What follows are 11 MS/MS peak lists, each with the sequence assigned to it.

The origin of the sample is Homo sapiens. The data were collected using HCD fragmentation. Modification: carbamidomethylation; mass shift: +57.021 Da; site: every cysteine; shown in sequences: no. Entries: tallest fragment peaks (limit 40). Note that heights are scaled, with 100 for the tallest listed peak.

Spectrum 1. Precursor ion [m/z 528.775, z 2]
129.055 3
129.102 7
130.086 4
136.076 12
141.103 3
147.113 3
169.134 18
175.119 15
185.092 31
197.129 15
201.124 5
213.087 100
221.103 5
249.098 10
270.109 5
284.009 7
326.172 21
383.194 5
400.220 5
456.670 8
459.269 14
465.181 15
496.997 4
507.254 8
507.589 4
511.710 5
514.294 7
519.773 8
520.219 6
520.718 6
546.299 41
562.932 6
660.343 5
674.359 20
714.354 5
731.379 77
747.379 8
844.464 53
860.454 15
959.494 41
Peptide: PDLGQSGQVR
Assignment confidence: 99%
Annotation: 175.119 -> y1, 185.092 -> a2, 213.087 -> b2, 326.172 -> b3, 383.194 -> b4, 459.269 -> y4, 519.773 -> precursor-H2O²⁺, 546.299 -> y5, 674.359 -> y6, 714.354 -> y7-NH3, 731.379 -> y7, 844.464 -> y8, 959.494 -> y9

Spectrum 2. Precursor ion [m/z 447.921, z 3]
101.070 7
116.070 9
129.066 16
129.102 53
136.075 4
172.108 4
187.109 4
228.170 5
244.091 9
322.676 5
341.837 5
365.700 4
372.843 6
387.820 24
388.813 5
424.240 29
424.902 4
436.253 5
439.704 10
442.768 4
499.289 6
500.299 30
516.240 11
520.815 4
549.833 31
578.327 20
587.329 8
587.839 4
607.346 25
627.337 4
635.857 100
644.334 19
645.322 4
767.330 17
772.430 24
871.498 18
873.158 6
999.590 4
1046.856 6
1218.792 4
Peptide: AGDVKVKKERDP
Assignment confidence: 99%
Annotation: 101.070 -> a2, 116.070 -> y1, 129.066 -> b2, 228.170 -> int VK, 244.091 -> b3, 424.240 -> y11³⁺, 436.253 -> y7²⁺, 500.299 -> y8²⁺, 516.240 -> y4, 549.833 -> y9²⁺, 607.346 -> y10²⁺, 635.857 -> y11²⁺, 644.334 -> y5, 772.430 -> y6, 871.498 -> y7, 999.590 -> y8

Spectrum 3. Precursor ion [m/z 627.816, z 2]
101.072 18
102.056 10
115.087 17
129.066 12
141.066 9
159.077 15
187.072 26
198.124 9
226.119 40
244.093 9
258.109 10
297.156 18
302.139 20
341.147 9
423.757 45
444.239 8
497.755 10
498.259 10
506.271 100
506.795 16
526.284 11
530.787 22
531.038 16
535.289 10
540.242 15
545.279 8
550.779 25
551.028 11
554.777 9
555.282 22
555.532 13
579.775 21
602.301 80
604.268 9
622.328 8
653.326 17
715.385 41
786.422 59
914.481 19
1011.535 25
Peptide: GADPQALGQQNR
Assignment confidence: 99%
Annotation: 101.072 -> a2, 129.066 -> b2, 159.077 -> int AD-CO, 187.072 -> int AD, 198.124 -> int PQ-CO, 226.119 -> int PQ, 244.093 -> b3, 297.156 -> int PQA, 341.147 -> b4, 497.755 -> y9-NH3²⁺, 498.259 -> y9-NH3²⁺ M+1, 506.271 -> y9²⁺, 540.242 -> b6, 545.279 -> y4, 554.777 -> y10-H2O²⁺, 602.301 -> y5, 653.326 -> b7, 715.385 -> y6, 786.422 -> y7, 914.481 -> y8, 1011.535 -> y9

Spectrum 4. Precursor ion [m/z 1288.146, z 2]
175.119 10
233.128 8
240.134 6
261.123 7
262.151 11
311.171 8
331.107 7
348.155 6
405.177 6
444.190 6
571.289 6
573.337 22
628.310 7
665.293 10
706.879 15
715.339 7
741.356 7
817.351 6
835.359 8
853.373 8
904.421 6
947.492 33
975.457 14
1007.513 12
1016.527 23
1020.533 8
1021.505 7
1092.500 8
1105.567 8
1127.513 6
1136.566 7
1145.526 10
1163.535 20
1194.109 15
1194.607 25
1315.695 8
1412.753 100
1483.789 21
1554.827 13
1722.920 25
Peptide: STPYSGPYPAAAPPLSAPNYPTISR
Assignment confidence: 99%
Annotation: 175.119 -> y1, 233.128 -> int PY-CO, 240.134 -> int PAA, 261.123 -> int PY, 262.151 -> y2, 311.171 -> int PAAA, 348.155 -> int PYS, 405.177 -> int PYSG, 571.289 -> int PYPAAA, 573.337 -> y5, 665.293 -> int PYSGPY, 706.879 -> y13²⁺, 835.359 -> b8-H2O, 853.373 -> b8, 947.492 -> y8, 1020.533 -> y20²⁺, 1092.500 -> b11, 1105.567 -> y10, 1136.566 -> y22-H2O²⁺, 1145.526 -> b12-H2O, 1163.535 -> b12, 1194.109 -> y23²⁺, 1194.607 -> y23²⁺ M+1, 1315.695 -> y12, 1412.753 -> y13, 1483.789 -> y14, 1554.827 -> y15, 1722.920 -> y17

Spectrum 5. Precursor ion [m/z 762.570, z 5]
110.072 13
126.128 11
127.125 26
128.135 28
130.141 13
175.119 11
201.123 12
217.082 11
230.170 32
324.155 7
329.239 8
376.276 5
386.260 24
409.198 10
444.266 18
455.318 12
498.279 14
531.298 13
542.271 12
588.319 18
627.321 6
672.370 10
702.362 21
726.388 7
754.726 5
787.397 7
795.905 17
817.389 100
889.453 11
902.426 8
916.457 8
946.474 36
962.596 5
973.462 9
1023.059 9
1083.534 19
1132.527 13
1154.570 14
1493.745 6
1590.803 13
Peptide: QLFAVDSGNDVTDIADDGCPKPPEIAHGYVEHSVR
Assignment confidence: 90%
Annotation: 110.072 -> H immonium, 175.119 -> y1, 324.155 -> int PPE, 498.279 -> y4, 542.271 -> y9²⁺, 627.321 -> y5, 726.388 -> y6, 787.397 -> y14-NH3²⁺, 795.905 -> y14²⁺, 889.453 -> y7, 946.474 -> y8, 1083.534 -> y9, 1154.570 -> y10, 1493.745 -> y13, 1590.803 -> y14

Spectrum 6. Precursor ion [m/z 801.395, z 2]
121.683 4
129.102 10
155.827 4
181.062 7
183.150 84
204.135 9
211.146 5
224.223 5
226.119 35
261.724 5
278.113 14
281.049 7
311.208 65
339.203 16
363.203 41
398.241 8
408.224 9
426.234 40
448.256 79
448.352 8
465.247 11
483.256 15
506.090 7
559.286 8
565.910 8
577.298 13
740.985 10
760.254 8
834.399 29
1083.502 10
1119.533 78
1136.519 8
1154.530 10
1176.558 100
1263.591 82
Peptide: AGPISGPSTGAEEPFGK
Assignment confidence: 99%
Annotation: 129.102 -> y1-H2O, 183.150 -> int PI-CO, 204.135 -> y2, 211.146 -> int PI, 226.119 -> b3, 311.208 -> a4, 339.203 -> b4, 398.241 -> a5, 408.224 -> b5-H2O, 426.234 -> b5, 448.256 -> y4, 465.247 -> b6-H2O, 483.256 -> b6, 559.286 -> y5-H2O, 577.298 -> y5, 834.399 -> y8, 1119.533 -> y11, 1136.519 -> b13-H2O, 1154.530 -> b13, 1176.558 -> y12, 1263.591 -> y13

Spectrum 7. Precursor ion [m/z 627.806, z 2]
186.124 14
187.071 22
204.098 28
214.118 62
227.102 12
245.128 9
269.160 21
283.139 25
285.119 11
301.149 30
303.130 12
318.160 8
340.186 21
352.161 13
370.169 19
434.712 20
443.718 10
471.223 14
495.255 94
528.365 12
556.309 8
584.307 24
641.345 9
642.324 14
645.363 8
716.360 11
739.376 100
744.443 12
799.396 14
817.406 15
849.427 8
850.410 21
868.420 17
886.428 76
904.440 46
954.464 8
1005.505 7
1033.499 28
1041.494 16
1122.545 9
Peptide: [+43.0058]-GISSQPFPELH
Assignment confidence: 99%
Annotation: 186.124 -> a2, 214.118 -> b2, 227.102 -> int PE, 245.128 -> int PF, 269.160 -> y2, 283.139 -> b3-H2O, 285.119 -> int SSQ-H2O, 301.149 -> b3, 303.130 -> int SSQ, 340.186 -> int PEL, 370.169 -> b4-H2O, 471.223 -> int PFPE, 495.255 -> y4, 584.307 -> int PFPEL, 642.324 -> y5, 739.376 -> y6, 849.427 -> y7-H2O, 850.410 -> y7-NH3, 954.464 -> y8, 1041.494 -> y9

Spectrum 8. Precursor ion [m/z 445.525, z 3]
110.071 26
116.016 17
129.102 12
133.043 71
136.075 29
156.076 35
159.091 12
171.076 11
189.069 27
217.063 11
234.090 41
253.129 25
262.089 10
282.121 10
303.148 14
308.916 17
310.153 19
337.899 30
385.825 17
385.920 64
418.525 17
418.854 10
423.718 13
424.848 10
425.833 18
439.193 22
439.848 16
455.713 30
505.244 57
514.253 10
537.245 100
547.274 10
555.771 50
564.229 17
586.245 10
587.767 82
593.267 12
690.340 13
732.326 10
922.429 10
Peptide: CTYRPAM[+15.9949]EGPH
Assignment confidence: 99%
Annotation: 110.071 -> H immonium, 133.043 -> a1, 136.075 -> Y immonium, 156.076 -> y1, 234.090 -> a2, 253.129 -> y2, 262.089 -> b2, 282.121 -> b4-H2O²⁺, 310.153 -> y3, 439.193 -> y4, 439.848 -> precursor-NH3³⁺, 455.713 -> y8²⁺, 505.244 -> y9-CH4SO²⁺, 537.245 -> y9²⁺, 555.771 -> y10-CH4SO²⁺, 564.229 -> b4-NH3, 587.767 -> y10²⁺, 593.267 -> y6-CH4SO

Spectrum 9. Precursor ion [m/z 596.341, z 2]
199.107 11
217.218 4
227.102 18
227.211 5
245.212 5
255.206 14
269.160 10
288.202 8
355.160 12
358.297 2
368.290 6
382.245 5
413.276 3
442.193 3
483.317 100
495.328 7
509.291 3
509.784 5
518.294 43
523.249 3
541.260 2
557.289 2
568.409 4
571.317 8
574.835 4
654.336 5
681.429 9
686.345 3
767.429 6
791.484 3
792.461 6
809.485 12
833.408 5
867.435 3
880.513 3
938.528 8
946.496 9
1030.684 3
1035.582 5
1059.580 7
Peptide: [+43.0058]-IPEQSVLLLH
Assignment confidence: 99%
Annotation: 269.160 -> y2, 355.160 -> int PEQ, 382.245 -> y3, 413.276 -> int SVLL, 442.193 -> int PEQS, 495.328 -> y4, 509.291 -> y9-H2O²⁺, 509.784 -> y9-NH3²⁺, 518.294 -> y9²⁺, 541.260 -> int PEQSV, 681.429 -> y6, 791.484 -> y7-H2O, 792.461 -> y7-NH3, 809.485 -> y7, 938.528 -> y8, 1035.582 -> y9

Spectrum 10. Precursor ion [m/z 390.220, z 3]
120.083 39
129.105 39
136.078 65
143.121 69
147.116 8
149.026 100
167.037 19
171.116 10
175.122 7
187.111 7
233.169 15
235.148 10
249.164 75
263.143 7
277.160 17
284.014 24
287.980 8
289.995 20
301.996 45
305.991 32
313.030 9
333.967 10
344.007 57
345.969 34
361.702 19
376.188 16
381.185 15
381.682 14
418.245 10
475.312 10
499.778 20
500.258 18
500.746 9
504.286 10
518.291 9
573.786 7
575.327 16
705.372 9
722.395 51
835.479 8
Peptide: AVYIFAKKND
Assignment confidence: 99%
Annotation: 120.083 -> F immonium, 136.078 -> Y immonium, 143.121 -> a2, 171.116 -> b2, 361.702 -> y6²⁺, 376.188 -> y3, 418.245 -> y7²⁺, 475.312 -> int FAKK, 499.778 -> y8²⁺, 504.286 -> y4, 575.327 -> y5, 705.372 -> y6-NH3, 722.395 -> y6, 835.479 -> y7

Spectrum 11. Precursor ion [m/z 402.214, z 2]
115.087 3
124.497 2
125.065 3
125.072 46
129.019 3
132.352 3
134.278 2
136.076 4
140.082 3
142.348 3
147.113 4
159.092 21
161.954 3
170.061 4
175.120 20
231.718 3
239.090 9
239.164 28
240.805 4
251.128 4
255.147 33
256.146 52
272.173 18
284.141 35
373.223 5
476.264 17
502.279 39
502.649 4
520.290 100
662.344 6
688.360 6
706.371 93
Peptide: PWFTPR
Assignment confidence: 99%
Annotation: 159.092 -> W immonium, 175.120 -> y1, 255.147 -> y2-NH3, 256.146 -> a2, 272.173 -> y2, 284.141 -> b2, 373.223 -> y3, 502.279 -> y4-H2O, 520.290 -> y4, 688.360 -> y5-H2O, 706.371 -> y5